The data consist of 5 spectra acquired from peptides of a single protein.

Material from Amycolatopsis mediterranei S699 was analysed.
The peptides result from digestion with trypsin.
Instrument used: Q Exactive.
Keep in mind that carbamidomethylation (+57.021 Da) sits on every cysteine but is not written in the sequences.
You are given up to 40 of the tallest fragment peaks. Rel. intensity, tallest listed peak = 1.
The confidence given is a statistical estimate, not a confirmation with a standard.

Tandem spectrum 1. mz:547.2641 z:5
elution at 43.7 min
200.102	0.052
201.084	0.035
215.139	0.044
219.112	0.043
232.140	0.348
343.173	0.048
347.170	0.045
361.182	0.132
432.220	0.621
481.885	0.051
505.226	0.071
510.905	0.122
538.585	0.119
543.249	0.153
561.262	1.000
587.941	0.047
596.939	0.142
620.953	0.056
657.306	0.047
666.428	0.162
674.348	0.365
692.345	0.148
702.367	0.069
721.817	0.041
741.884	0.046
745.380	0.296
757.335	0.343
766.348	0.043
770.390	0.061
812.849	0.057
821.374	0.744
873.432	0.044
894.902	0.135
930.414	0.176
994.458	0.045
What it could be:
- KHDAIHPFDHDEAQFAQALEAEGR (confidence 99%)
Annotated peaks: y2 = 232.140, y3 = 361.182, y4 = 432.220, y5 = 561.262, y6 = 674.348, y7 = 745.380, y8 = 873.432, b6 = 702.367, b11^2 = 657.306, b12^2 = 721.817, b13^2 = 757.335, b13^3 = 505.226, b14^2 = 821.374, b15^2 = 894.902, b15^3 = 596.939, b16^2 = 930.414, b17^2 = 994.458, y3-H2O = 343.173, y5-H2O = 543.249, b14-NH3^2 = 812.849, int. AQ = 200.102, int. FA = 219.112, int. AQF = 347.170

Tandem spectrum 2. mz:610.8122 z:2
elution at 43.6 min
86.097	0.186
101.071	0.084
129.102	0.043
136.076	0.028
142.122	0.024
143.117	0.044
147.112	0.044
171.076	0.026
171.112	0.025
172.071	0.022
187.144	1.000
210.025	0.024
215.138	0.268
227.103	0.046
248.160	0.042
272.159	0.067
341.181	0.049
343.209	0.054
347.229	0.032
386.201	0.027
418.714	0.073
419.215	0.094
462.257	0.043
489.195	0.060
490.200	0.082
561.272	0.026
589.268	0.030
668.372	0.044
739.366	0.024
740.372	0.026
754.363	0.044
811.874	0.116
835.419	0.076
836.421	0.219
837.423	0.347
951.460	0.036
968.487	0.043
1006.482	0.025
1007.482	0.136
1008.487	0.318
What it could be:
- TLGNPEFDVTK (confidence 99%)
Annotated peaks: y1 = 147.112, y2 = 248.160, y3 = 347.229, y4 = 462.257, y7 = 835.419, y9 = 1006.482, b2 = 215.138, b3 = 272.159, b4 = 386.201, y1-H2O = 129.102, a2 = 187.144, int. LG-CO = 143.117, int. LG = 171.112, int. GN = 172.071, int. PE = 227.103, int. PEFD = 489.195, imm. L/I = 86.097

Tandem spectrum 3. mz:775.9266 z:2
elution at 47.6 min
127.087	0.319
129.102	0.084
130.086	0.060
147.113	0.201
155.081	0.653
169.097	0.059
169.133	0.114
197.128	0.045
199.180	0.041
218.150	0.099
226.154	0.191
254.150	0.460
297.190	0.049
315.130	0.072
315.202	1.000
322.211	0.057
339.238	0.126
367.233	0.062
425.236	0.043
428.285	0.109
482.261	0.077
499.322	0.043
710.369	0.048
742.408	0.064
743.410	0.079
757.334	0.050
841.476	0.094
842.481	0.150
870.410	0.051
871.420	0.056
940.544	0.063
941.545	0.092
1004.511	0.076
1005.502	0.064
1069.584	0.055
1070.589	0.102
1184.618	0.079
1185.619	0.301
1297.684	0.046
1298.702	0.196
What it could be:
- GPVLDEVVNEAIPAK (confidence 99%)
Annotated peaks: y1 = 147.113, y2 = 218.150, y3 = 315.202, y4 = 428.285, y5 = 499.322, y7 = 742.408, y8 = 841.476, y9 = 940.544, y10 = 1069.584, y11 = 1184.618, b2 = 155.081, b3 = 254.150, b4 = 367.233, b5 = 482.261, b7 = 710.369, y1-H2O = 129.102, y1-NH3 = 130.086, y3-H2O = 297.190, a2 = 127.087, a3 = 226.154, a4 = 339.238, int. PA = 169.097, int. PV-CO = 169.133, int. PV = 197.128, int. NEA = 315.130, int. PVLD = 425.236

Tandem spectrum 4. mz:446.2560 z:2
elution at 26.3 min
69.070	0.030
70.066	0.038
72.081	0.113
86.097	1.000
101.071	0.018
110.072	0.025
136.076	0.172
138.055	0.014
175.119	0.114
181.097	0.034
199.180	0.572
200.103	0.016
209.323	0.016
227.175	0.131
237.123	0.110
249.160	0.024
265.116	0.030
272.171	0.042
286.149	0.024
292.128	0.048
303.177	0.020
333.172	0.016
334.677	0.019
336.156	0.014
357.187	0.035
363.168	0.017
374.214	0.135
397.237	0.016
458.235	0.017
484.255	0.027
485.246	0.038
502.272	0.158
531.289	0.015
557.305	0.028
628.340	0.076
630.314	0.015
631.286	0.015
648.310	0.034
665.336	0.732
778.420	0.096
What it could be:
- IIYQAQR (confidence 99%)
Annotated peaks: y1 = 175.119, y2 = 303.177, y3 = 374.214, y4 = 502.272, y5 = 665.336, y5^2 = 333.172, y6 = 778.420, b2 = 227.175, y2-NH3 = 286.149, y3-NH3 = 357.187, y4-NH3 = 485.246, y5-NH3 = 648.310, a2 = 199.180, int. QA = 200.103, int. YQ = 292.128, int. YQA = 363.168, imm. L/I = 86.097, imm. Q = 101.071, imm. Y = 136.076

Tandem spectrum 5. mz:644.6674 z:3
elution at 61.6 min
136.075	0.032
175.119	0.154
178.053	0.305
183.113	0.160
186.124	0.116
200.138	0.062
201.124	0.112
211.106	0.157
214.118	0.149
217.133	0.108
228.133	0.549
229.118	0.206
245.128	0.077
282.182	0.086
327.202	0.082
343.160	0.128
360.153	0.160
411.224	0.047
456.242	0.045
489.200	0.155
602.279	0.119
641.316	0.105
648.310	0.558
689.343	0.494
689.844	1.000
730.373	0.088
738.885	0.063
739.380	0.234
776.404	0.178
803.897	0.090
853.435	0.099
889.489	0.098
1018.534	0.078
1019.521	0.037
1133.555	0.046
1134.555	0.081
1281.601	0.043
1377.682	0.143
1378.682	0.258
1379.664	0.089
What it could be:
- INVEVPFDELKPNFDR (confidence 99%)
Annotated peaks: y1 = 175.119, y5 = 648.310, y6 = 776.404, y7 = 889.489, y8 = 1018.534, y9 = 1133.555, y11 = 1377.682, y11^2 = 689.343, y12^2 = 738.885, b2 = 228.133, b3 = 327.202, b4 = 456.242, b2-NH3 = 211.106, b13-H2O^2 = 739.380, a2 = 200.138, int. NV-CO = 186.124, int. VE-CO = 201.124, int. NV = 214.118, int. PF-CO = 217.133, int. VE = 229.118, int. PF = 245.128, int. NVE = 343.160, int. PFD = 360.153, int. PFDE = 489.200, int. PFDEL = 602.279, int. PFDELK = 730.373

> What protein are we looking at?
Trigger factor (tig, A0A9R0UC52).

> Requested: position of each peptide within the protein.
INVEVPFDELKPNFDR (15-30), GPVLDEVVNEAIPAK (61-75), TLGNPEFDVTK (87-97), KHDAIHPFDHDEAQFAQALEAEGR (311-334), IIYQAQR (377-383).

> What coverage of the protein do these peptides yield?
That is 73 of 463 residues, so 16%.